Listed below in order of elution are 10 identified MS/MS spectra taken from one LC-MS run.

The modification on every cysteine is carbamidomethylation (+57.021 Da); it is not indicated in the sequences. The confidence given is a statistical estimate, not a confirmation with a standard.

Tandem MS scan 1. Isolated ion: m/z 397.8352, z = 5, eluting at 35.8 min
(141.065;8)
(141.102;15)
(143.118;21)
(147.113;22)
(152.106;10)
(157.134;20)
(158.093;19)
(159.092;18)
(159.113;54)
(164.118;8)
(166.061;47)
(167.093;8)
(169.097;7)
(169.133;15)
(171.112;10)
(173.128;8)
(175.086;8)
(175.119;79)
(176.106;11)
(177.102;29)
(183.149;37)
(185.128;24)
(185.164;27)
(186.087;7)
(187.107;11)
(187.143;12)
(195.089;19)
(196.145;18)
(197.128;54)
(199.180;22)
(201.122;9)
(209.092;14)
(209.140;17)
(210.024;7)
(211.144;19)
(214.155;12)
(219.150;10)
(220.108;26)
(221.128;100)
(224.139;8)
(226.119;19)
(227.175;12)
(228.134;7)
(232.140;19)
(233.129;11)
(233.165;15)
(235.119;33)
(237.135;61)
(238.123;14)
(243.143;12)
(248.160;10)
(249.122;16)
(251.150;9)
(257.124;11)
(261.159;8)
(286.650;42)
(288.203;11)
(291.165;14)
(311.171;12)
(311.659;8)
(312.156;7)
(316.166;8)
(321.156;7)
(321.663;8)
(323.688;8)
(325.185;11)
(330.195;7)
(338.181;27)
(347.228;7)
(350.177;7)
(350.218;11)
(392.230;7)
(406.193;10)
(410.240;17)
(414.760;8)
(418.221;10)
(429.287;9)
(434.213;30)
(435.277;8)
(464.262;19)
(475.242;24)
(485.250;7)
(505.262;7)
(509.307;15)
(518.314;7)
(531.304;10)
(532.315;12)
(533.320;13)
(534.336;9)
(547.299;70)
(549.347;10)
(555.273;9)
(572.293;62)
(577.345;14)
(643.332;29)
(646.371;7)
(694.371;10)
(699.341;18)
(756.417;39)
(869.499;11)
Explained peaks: 175.119 (y1) | 338.181 (y2) | 475.242 (y3) | 238.123 (y3^2) | 572.293 (y4) | 286.650 (y4^2) | 643.332 (y5) | 756.417 (y6) | 869.499 (y7) | 158.093 (y1-NH3) | 321.156 (y2-NH3) | 555.273 (y4-NH3) | 224.139 (b2-H2O) | 311.171 (b3-H2O) | 312.156 (b3-NH3) | 410.240 (b4-H2O) | 509.307 (b5-H2O) | 646.371 (b6-H2O) | 323.688 (b6-H2O^2) | 214.155 (a2) | 325.185 (internal PIN)
First choice: QLSVVHPINKLLAPHYR [90%]
Molecular formula: C92H149N27O22; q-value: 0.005; Precursor neutral mass: 1984.140 Da; Residues whose order the peaks leave open: Q1-K10

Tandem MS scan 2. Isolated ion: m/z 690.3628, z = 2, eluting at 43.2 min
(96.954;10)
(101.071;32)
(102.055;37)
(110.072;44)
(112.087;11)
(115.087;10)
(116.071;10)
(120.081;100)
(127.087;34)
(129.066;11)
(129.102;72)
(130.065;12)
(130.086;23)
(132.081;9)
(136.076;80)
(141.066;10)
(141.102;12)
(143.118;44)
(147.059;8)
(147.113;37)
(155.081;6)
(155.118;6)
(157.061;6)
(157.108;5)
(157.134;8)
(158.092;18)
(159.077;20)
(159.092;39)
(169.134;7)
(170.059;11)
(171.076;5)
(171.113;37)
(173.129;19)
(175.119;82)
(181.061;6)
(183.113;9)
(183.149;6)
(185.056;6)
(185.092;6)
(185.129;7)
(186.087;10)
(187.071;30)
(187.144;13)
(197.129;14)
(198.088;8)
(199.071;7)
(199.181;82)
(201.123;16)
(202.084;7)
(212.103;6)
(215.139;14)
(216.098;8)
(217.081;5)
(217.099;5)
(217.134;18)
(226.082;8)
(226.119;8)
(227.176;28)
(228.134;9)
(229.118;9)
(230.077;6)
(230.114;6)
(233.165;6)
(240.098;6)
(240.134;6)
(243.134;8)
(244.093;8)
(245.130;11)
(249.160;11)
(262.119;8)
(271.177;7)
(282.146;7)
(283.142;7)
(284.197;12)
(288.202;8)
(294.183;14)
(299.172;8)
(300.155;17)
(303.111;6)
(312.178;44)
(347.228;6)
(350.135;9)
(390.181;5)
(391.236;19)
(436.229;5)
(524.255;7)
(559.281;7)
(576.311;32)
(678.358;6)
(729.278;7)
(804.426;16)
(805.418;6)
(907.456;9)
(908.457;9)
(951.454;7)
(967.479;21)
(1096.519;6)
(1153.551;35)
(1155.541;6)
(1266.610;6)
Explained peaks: 175.119 (y1) | 288.202 (y2) | 967.479 (y8) | 1096.519 (y9) | 1153.551 (y10) | 1266.610 (y11) | 227.176 (b2) | 284.197 (b3) | 576.311 (b5) | 804.426 (b7) | 157.108 (y1-H2O) | 158.092 (y1-NH3) | 271.177 (y2-NH3) | 559.281 (y5-NH3) | 199.181 (a2) | 282.146 (internal LGE-H2O) | 300.155 (internal LGE) | 350.135 (internal GEY) | 102.055 (imm E) | 112.087 (imm R-NH3) | 136.076 (imm Y)
First choice: LLGEYLDNSSIR [99%]
Molecular formula: C60H98N16O21; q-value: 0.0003; Precursor neutral mass: 1378.711 Da; Residues whose order the peaks leave open: L6-D7, N8-S10

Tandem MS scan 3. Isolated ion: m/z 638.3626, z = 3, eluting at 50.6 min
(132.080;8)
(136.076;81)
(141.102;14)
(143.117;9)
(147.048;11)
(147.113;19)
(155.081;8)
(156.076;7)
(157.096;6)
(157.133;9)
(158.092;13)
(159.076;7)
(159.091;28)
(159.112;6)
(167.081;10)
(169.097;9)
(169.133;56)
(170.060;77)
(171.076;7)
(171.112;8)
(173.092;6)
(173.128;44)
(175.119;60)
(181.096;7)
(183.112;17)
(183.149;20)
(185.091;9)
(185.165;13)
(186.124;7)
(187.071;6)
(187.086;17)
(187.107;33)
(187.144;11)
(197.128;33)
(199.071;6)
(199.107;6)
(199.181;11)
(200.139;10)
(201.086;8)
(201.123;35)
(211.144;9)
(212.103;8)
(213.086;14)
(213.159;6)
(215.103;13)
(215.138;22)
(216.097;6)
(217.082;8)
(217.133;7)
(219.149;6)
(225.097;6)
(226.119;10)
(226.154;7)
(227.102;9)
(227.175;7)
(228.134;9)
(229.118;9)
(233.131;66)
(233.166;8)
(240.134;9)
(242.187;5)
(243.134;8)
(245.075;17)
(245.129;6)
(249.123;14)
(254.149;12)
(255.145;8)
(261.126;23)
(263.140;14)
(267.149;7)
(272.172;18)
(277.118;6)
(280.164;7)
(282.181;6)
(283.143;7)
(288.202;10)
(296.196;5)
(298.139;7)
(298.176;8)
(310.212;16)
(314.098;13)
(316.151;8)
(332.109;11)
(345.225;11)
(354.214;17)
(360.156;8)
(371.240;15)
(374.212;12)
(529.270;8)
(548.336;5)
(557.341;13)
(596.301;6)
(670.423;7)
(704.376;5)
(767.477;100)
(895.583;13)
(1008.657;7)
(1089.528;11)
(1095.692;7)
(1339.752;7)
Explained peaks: 175.119 (y1) | 371.240 (y3) | 186.124 (y3^2) | 557.341 (y5) | 670.423 (y6) | 767.477 (y7) | 895.583 (y8) | 1008.657 (y9) | 1095.692 (y10) | 1339.752 (y12) | 261.126 (b2) | 374.212 (b3) | 158.092 (y1-NH3) | 354.214 (y3-NH3) | 197.128 (b2-CH4SO) | 310.212 (b3-CH4SO) | 233.131 (a2) | 280.164 (internal PLS-H2O) | 296.196 (internal VPV) | 298.139 (internal TVD-H2O) | 298.176 (internal PLS) | 314.098 (internal DES-H2O) | 316.151 (internal TVD) | 332.109 (internal DES)
First choice: M(+15.99)LLTVDESLKPLSVPVR [99%]
Molecular formula: C85H149N21O26S; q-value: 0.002; Precursor neutral mass: 1912.066 Da; Residues whose order the peaks leave open: M1-L2, T4-V5, D6-E7, S13-V14, P15-V16

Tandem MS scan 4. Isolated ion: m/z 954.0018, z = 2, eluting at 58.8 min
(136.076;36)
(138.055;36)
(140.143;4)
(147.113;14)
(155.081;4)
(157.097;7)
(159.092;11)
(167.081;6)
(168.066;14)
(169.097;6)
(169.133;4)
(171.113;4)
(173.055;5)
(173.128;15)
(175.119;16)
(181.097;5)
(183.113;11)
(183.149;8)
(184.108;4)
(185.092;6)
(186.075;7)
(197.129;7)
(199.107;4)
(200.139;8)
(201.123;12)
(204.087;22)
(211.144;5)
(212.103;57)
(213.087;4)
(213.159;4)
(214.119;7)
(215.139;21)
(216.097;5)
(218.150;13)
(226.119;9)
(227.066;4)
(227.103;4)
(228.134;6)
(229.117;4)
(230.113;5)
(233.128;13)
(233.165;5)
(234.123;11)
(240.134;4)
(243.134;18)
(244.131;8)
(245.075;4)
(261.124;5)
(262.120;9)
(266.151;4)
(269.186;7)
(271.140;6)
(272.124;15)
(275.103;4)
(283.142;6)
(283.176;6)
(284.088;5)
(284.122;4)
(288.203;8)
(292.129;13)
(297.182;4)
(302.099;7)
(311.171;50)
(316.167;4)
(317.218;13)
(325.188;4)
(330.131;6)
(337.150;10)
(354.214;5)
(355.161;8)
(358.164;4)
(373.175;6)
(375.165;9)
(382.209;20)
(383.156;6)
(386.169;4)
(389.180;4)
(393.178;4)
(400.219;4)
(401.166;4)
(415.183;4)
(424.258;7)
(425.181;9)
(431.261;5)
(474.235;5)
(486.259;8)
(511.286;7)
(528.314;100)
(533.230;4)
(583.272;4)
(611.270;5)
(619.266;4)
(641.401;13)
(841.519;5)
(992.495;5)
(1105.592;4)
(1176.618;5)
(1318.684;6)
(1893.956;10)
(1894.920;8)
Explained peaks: 147.113 (y1) | 218.150 (y2) | 317.218 (y3) | 431.261 (y4) | 528.314 (y5) | 641.401 (y6) | 841.519 (y8) | 243.134 (b2) | 358.164 (b3) | 415.183 (b4) | 200.139 (y2-H2O) | 201.123 (y2-NH3) | 511.286 (y5-NH3) | 611.270 (b6-NH3) | 215.139 (a2) | 271.140 (internal GVN) | 272.124 (internal DGV) | 284.088 (internal EDG-H2O) | 302.099 (internal EDG) | 311.171 (internal PNV) | 325.188 (internal IPN) | 375.165 (internal YQT-H2O) | 382.209 (internal PNVA) | 386.169 (internal DGVN) | 393.178 (internal YQT) | 401.166 (internal EDGV) | 424.258 (internal VIPN) | 425.181 (internal NFY) | 136.076 (imm Y)
First choice: LEDGVNFYQTVIPNVAK [99%]
Molecular formula: C87H135N21O27; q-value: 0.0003; Precursor neutral mass: 1905.989 Da; Residues whose order the peaks leave open: L1-E2, V5-Q9, T10-V11

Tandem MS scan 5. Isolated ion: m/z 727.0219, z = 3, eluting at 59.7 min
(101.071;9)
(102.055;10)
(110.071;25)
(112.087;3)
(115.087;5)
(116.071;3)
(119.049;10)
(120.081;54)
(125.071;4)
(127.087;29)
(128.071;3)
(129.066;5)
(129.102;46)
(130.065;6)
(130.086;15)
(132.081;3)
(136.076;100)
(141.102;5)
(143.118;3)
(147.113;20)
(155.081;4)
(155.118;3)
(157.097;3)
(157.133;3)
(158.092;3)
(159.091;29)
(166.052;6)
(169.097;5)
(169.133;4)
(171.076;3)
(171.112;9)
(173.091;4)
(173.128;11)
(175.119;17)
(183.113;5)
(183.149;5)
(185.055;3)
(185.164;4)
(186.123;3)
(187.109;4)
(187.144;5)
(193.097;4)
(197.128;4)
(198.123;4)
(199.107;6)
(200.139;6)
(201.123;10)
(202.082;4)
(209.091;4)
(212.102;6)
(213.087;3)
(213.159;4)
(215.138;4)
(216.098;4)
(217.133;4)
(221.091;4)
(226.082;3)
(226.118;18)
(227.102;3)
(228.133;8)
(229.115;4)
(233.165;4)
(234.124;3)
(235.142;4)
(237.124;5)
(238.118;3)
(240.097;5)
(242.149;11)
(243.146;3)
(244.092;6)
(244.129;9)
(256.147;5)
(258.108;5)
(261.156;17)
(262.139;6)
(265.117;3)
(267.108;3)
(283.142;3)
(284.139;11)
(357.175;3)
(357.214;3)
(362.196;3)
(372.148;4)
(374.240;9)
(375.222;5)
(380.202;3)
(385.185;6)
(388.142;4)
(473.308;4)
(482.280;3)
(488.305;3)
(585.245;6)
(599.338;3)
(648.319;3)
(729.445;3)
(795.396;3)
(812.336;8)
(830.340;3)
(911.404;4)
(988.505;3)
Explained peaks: 147.113 (y1) | 261.156 (y2) | 374.240 (y3) | 473.308 (y4) | 988.505 (y9) | 199.107 (b2) | 385.185 (b3) | 830.340 (b7) | 129.102 (y1-H2O) | 130.086 (y1-NH3) | 243.146 (y2-H2O) | 244.129 (y2-NH3) | 357.214 (y3-NH3) | 812.336 (b7-H2O) | 911.404 (b8-H2O) | 171.112 (a2) | 357.175 (internal EQV) | 372.148 (internal NEQ) | 585.245 (internal PWWD) | 101.071 (imm Q) | 102.055 (imm E) | 136.076 (imm Y) | 159.091 (imm W)
First choice: TPWWDGSVVYGSNEQVLNK [90%]
Molecular formula: C99H143N25O31; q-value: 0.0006; Precursor neutral mass: 2178.044 Da; Residues whose order the peaks leave open: T1-P2, W4-S7, V8-Y10, G11-Q15

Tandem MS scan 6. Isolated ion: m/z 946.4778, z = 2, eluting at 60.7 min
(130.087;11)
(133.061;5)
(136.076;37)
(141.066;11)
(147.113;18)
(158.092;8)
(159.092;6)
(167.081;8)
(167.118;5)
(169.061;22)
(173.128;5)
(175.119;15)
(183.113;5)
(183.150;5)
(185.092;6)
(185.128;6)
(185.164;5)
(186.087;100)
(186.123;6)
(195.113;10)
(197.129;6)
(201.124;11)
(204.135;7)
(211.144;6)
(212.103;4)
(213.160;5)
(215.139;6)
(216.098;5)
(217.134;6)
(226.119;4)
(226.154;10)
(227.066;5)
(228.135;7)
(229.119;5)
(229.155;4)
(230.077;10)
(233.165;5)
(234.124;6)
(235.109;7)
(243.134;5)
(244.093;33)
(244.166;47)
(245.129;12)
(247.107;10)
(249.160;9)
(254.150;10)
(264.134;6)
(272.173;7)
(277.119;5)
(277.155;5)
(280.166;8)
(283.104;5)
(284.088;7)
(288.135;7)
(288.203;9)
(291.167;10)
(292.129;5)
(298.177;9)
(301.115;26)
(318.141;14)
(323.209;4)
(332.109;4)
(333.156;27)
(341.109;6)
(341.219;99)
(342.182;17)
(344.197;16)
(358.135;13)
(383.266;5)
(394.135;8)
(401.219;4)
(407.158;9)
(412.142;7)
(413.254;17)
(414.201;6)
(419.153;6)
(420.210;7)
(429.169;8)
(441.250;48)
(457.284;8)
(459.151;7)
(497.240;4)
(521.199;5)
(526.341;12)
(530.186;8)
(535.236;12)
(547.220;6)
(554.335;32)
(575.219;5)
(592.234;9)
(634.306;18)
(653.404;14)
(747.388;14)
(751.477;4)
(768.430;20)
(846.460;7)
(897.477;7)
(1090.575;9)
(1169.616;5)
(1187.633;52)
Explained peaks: 147.113 (y1) | 204.135 (y2) | 291.167 (y3) | 420.210 (y4) | 535.236 (y5) | 634.306 (y6) | 747.388 (y7) | 846.460 (y8) | 1090.575 (y10) | 1187.633 (y11) | 186.087 (b2) | 301.115 (b3) | 429.169 (b4) | 592.234 (b5) | 130.087 (y1-NH3) | 186.123 (y2-H2O) | 1169.616 (y11-H2O) | 169.061 (b2-NH3) | 283.104 (b3-H2O) | 284.088 (b3-NH3) | 158.092 (a2) | 332.109 (internal DES) | 342.182 (internal PPF) | 344.197 (internal PFV) | 358.135 (internal NDQ) | 407.158 (internal DQY) | 441.250 (internal PPFV) | 457.284 (internal PFVI) | 521.199 (internal NDQY) | 554.335 (internal PPFVI) | 653.404 (internal PPFVIV) | 136.076 (imm Y)
First choice: ANDQYLPPFVIVDESGK [99%]
Molecular formula: C86H130N20O28; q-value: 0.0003; Precursor neutral mass: 1890.941 Da; Residues whose order the peaks leave open: A1-N2, P8-F9

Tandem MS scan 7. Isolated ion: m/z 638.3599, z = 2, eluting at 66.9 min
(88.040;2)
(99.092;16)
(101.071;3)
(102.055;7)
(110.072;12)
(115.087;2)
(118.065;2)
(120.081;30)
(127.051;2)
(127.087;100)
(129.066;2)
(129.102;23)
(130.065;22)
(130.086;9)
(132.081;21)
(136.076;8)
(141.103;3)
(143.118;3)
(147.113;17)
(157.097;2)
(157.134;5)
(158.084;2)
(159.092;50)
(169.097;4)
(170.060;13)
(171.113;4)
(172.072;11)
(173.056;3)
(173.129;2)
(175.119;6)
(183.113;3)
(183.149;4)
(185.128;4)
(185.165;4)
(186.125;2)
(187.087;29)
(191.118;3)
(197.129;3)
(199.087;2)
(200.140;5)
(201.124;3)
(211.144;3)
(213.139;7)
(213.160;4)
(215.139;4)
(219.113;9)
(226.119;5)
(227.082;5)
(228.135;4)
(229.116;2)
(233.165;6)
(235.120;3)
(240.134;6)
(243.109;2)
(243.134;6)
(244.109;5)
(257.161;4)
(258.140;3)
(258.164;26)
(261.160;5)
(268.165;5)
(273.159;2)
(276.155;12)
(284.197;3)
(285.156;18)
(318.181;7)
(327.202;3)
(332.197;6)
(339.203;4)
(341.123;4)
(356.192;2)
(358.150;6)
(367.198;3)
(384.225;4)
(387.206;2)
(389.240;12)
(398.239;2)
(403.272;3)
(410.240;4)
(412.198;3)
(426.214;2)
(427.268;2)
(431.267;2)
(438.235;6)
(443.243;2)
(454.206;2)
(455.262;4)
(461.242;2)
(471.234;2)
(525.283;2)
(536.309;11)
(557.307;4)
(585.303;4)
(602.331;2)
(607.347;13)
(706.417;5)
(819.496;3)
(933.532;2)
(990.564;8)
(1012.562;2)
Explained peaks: 147.113 (y1) | 276.155 (y2) | 389.240 (y3) | 536.309 (y4) | 607.347 (y5) | 706.417 (y6) | 819.496 (y7) | 933.532 (y8) | 990.564 (y9) | 129.102 (y1-H2O) | 130.086 (y1-NH3) | 258.164 (a2) | 284.197 (internal LVA) | 285.156 (internal GNL) | 318.181 (internal VAF) | 327.202 (internal NLV) | 332.197 (internal AFL) | 358.150 (internal WGN) | 384.225 (internal GNLV) | 398.239 (internal NLVA) | 431.267 (internal LVAF) | 461.242 (internal AFLE) | 471.234 (internal WGNL) | 102.055 (imm E) | 120.081 (imm F) | 159.092 (imm W)
First choice: VWGNLVAFLEK [99%]
Molecular formula: C62H94N14O15; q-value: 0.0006; Precursor neutral mass: 1274.705 Da; Residues whose order the peaks leave open: V1-W2

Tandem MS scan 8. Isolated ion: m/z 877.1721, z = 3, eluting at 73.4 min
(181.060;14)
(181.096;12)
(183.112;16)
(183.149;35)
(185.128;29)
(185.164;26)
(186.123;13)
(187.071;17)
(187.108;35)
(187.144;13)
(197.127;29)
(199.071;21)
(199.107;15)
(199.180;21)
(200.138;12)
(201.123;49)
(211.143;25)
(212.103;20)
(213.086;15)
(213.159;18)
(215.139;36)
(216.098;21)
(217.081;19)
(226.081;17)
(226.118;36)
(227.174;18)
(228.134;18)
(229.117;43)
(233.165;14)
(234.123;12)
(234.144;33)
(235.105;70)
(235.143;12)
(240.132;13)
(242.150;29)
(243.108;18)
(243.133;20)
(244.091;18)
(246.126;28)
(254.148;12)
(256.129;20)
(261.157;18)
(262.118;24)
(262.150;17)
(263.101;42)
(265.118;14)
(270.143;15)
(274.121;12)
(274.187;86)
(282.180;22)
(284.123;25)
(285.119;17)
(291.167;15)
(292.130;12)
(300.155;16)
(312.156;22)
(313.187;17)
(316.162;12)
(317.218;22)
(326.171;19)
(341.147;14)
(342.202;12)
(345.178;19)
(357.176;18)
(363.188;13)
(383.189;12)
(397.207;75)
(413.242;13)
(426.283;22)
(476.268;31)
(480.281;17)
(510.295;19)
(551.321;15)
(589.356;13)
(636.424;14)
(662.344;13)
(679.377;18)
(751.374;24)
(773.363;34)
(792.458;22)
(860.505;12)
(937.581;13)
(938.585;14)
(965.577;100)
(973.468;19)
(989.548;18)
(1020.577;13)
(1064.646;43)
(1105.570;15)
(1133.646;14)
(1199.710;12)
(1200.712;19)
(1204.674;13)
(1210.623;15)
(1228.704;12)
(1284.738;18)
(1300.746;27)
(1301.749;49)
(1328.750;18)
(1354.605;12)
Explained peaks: 317.218 (y3) | 480.281 (y4) | 551.321 (y5) | 679.377 (y6) | 792.458 (y7) | 1020.577 (y9) | 1133.646 (y10) | 1204.674 (y11) | 1301.749 (y12) | 426.283 (b4) | 636.424 (b6) | 965.577 (b9) | 1064.646 (b10) | 1328.750 (b12) | 662.344 (y6-NH3) | 1284.738 (y12-NH3) | 1228.704 (y22-NH3^2) | 937.581 (a9) | 938.585 (a9 13C)
First choice: GVLRPIISEVYTPALDIIQAYGIK [99%]
Molecular formula: C123H201N29O34; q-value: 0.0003; Precursor neutral mass: 2628.494 Da; Residues whose order the peaks leave open: G1-R4, P5-I6, I7-E9, Y11-T12, D16-I17, G22-K24

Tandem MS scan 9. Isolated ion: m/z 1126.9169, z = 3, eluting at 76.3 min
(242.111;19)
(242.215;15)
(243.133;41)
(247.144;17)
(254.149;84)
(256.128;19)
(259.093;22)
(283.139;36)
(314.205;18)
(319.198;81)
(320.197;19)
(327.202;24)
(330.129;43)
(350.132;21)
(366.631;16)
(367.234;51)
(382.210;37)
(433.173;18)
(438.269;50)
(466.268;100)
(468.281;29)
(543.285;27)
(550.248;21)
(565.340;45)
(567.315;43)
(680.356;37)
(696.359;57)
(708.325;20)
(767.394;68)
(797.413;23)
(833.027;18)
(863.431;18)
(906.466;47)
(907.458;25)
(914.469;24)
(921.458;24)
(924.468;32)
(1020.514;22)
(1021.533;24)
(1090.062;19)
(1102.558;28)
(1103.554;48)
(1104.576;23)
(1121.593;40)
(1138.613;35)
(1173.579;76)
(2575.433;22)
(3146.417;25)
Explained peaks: 319.198 (y3) | 466.268 (y4) | 565.340 (y5) | 680.356 (y6) | 767.394 (y7) | 914.469 (y8) | 1102.558 (y10) | 1173.579 (y11) | 243.133 (b2) | 543.285 (b5) | 924.468 (b9) | 1138.613 (b11) | 906.466 (b9-H2O) | 907.458 (b9-NH3) | 1121.593 (b11-NH3) | 314.205 (a3) | 247.144 (internal VF) | 254.149 (internal PGV) | 256.128 (internal SPA) | 259.093 (internal EE) | 283.139 (internal PAN) | 327.202 (internal LVN) | 330.129 (internal AEE) | 367.234 (internal PGVL) | 382.210 (internal PANV) | 438.269 (internal PGVLA) | 567.315 (internal PGVLAE)
First choice: ELVNSPANVLTPGVLAEEASTIASTFSDVFTAK [90%]
Molecular formula: C150H240N36O52; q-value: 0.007; Precursor neutral mass: 3377.729 Da; Residues whose order the peaks leave open: E1-L2, V3-S5, P6-V9, L10-T11, P12-I22, S24-T25, T31-K33

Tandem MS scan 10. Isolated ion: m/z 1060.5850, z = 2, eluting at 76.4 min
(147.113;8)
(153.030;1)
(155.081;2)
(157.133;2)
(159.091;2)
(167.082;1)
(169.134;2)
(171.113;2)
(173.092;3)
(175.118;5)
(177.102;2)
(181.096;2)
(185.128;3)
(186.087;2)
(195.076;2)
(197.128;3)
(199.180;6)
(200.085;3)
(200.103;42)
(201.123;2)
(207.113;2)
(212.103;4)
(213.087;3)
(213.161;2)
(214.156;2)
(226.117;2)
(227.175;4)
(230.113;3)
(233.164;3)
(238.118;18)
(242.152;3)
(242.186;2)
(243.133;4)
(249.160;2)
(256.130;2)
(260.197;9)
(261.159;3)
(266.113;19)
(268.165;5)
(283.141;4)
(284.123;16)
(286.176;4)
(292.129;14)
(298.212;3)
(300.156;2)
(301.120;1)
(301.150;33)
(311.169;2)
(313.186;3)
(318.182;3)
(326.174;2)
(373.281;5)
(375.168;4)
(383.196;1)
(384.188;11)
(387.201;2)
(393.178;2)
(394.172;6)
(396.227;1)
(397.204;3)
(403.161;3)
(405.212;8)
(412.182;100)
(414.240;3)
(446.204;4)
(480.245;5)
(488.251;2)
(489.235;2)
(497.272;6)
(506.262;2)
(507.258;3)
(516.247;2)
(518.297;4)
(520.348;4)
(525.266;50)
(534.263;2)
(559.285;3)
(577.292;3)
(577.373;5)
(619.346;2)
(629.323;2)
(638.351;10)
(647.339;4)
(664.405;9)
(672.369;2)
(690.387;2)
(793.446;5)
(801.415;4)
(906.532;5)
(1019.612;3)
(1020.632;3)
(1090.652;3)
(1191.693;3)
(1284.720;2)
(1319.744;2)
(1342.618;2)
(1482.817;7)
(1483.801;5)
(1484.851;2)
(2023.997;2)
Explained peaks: 147.113 (y1) | 260.197 (y2) | 373.281 (y3) | 520.348 (y4) | 577.373 (y5) | 664.405 (y6) | 793.446 (y7) | 906.532 (y8) | 1019.612 (y9) | 1090.652 (y10) | 1191.693 (y11) | 1319.744 (y12) | 1482.817 (y13) | 213.087 (b2) | 284.123 (b3) | 412.182 (b4) | 525.266 (b5) | 638.351 (b6) | 801.415 (b7) | 242.186 (y2-H2O) | 195.076 (b2-H2O) | 266.113 (b3-H2O) | 394.172 (b4-H2O) | 507.258 (b5-H2O) | 256.130 (a3) | 384.188 (a4) | 497.272 (a5) | 155.081 (internal TA-H2O) | 157.133 (internal AL-CO) | 173.092 (internal TA) | 185.128 (internal AL) | 199.180 (internal LI-CO) | 200.103 (internal AQ) | 212.103 (internal QT-H2O) | 214.156 (internal QL-CO) | 227.175 (internal LI) | 230.113 (internal QT) | 233.164 (internal FL-CO) | 242.152 (internal QL) | 243.133 (internal LE) | 261.159 (internal FL) | 268.165 (internal TAL-H2O) | 283.141 (internal TAQ-H2O) | 286.176 (internal TAL) | 292.129 (internal YQ) | 298.212 (internal ALL) | 301.150 (internal TAQ) | 313.186 (internal AQL) | 318.182 (internal GFL) | 375.168 (internal YQT-H2O) | 393.178 (internal YQT) | 405.212 (internal IYQ) | 506.262 (internal IYQT) | 518.297 (internal QLIY)
First choice: (-17.03)-QTAQLIYQTALLESGFLLK [99%]
Molecular formula: C99H158N22O29; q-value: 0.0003; Precursor neutral mass: 2119.155 Da; Residues whose order the peaks leave open: Q1-T2

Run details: Cleavage enzyme: trypsin. The fragmentation method was HCD.